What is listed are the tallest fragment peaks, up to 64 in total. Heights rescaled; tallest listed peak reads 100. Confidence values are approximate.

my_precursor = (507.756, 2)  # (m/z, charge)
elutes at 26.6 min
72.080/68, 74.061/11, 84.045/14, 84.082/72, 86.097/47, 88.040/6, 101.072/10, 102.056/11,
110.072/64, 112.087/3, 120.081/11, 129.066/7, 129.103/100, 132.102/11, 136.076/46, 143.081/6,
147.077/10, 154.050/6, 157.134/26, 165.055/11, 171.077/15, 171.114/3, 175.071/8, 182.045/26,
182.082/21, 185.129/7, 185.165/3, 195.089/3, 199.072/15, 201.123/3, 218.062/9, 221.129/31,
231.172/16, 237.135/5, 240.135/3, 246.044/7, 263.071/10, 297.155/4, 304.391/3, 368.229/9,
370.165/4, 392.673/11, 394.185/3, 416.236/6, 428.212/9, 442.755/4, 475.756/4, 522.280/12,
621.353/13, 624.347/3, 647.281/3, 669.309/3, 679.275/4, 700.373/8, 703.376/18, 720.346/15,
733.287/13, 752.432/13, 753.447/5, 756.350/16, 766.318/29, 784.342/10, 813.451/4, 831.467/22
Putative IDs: {"DM[+15.9949]KQQHVI": "95%"}
Modifications: oxidation on M2
Calculated mass: 1013.4964 Da
Share of listed intensity explained: 48%
Species: Homo sapiens
Observed mass: 1013.497 Da
Residues the ladder does not order: D1-M2
Matched peaks:
- imm V, 72.080
- imm Q-NH3, 84.045
- imm K-NH3, 84.082
- imm L/I, 86.097
- a(1), 88.040
- imm Q, 101.072
- imm H, 110.072
- y(1), 132.102
- b(2)-CH4SO, 199.072
- y(2), 231.172
- y(4)-NH3++, 240.135
- b(2), 263.071
- y(3), 368.229
- b(6)++, 392.673
- QQH internal, 394.185
- precursor-CH4SO++, 475.756
- KQQH internal, 522.280
- y(5), 624.347
- b(5), 647.281
- b(6)-CH4SO, 720.346
- y(6), 752.432
- a(6), 756.350
- b(6)-H2O, 766.318
- b(6), 784.342

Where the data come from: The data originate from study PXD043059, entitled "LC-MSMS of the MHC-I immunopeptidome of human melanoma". In terms of species, the sample is from Homo sapiens. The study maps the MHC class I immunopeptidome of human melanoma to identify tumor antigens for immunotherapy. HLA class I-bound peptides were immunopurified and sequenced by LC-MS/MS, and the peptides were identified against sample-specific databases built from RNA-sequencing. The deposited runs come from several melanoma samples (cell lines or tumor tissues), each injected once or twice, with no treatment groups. Conditions of this sample: extract: MHC class I immunoprecipitated peptides. No protease digestion was performed before the peptides were measured. Spectra were acquired on orbitrap.